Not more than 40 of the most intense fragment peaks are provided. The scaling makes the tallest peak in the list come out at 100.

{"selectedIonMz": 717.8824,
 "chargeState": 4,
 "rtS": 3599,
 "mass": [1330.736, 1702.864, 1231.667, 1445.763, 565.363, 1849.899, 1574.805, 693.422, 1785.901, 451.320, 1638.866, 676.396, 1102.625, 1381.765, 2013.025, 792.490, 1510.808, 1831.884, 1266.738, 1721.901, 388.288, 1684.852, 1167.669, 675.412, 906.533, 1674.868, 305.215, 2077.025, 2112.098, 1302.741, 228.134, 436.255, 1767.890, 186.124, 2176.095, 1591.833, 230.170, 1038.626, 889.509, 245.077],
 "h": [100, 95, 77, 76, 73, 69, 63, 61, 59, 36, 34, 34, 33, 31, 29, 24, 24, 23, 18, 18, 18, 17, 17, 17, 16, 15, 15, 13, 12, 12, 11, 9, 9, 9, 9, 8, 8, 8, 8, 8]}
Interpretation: [TMTpro]-MSM[Oxidation]K[TMTpro]EVDEQM[Oxidation]LNVQNK[TMTpro], 98%
Chemical formula: C102[13C]21H209N25[15N]6O39S3
Calculated mass: 2867.5013 Da
Share of listed intensity explained: 94%
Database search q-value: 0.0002
Precursor neutral mass: 2867.500 Da
Residues whose order the peaks leave open: S2-K4
Fragment annotation:
1330.736,b6
1702.864,b9
1231.667,b5
1445.763,b7
565.363,y2
1849.899,b10
1574.805,b8
693.422,y3
1785.901,b10-64
451.320,y1
1638.866,b9-64
676.396,y3-17
1102.625,b4
1381.765,b7-64
2013.025,b12-64
792.490,y4
1510.808,b8-64
1831.884,b10-18
1266.738,b6-64
1684.852,b9-18
1167.669,b5-64
675.412,y3-18
906.533,y5
1674.868,a9
305.215,intact tag
2077.025,b12
2112.098,b13-64
1302.741,a6
228.134,internal LN
436.255,b1
2176.095,b13
1038.626,b4-64
889.509,y5-17
245.077,internal DE

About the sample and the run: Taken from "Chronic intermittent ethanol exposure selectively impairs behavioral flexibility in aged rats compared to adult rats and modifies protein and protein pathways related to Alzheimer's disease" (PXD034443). The sample under study is from Rattus norvegicus. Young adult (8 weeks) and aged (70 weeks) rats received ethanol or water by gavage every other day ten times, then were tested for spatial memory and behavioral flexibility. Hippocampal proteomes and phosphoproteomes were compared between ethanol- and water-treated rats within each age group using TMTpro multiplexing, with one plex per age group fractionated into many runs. Sample conditions: material: hippocampus; time: young adult (8 weeks old at start); tmt mix: ethanol gavage and water gavage rats; fraction: 3. The digestion used trypsin. Instrument = Q Exactive HF.